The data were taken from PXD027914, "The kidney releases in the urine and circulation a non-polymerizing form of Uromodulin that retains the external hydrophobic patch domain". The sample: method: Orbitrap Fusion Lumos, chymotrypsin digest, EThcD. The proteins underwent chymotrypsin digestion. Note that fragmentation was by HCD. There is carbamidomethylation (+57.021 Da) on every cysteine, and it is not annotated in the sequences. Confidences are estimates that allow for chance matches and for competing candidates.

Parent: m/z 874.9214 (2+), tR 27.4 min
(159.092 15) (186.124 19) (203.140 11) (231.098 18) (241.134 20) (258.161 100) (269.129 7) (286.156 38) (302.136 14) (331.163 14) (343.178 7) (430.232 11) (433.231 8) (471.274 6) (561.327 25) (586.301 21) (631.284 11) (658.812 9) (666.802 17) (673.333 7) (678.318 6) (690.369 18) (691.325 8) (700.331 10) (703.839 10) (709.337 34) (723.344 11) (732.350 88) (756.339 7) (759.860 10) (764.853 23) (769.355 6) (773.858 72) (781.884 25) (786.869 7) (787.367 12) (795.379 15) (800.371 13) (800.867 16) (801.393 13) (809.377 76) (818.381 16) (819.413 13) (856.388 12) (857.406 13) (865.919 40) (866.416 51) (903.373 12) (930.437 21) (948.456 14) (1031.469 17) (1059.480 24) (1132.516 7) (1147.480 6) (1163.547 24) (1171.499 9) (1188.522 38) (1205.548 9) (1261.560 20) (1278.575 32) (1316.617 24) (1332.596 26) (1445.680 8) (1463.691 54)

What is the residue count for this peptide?
15 residues long.

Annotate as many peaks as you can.
258.161 a2+, 732.350 y13++, 809.377 b14++, 773.858 b13++, 1463.691 y13+, 866.416 p-NH3++, 865.919 p-H2O++, 286.156 b2+, 1188.522 b10+, 709.337 b12++, 1278.575 y11+, 781.884 y14++, 561.327 y5+, 1059.480 b9+, 1316.617 b11+, 1163.547 y10+, 764.853 b13-H2O++, 586.301 b5+, 930.437 b8+, 1261.560 y11-NH3+, 186.124 internal GK, 690.369 y6+, 231.098 internal TE, 800.867 b14-NH3++, 159.092 imm(W), 948.456 y8+, 302.136 internal TEA, 331.163 internal KDS, 819.413 y7+, 801.393 b7+, 800.371 b14-H2O++, 203.140 y2+, 631.284 y11-NH3++, 723.344 y13-H2O++, 430.232 internal KTEA, 703.839 y12++, 700.331 b12-H2O++, 658.812 b11++, 1171.499 b10-NH3+, 1445.680 y13-H2O+, 433.231 y4+, 673.333 b6+, 343.178 b3+, 471.274 b4+

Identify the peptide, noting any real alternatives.
WVGKDSQEEEKTEAL 0.99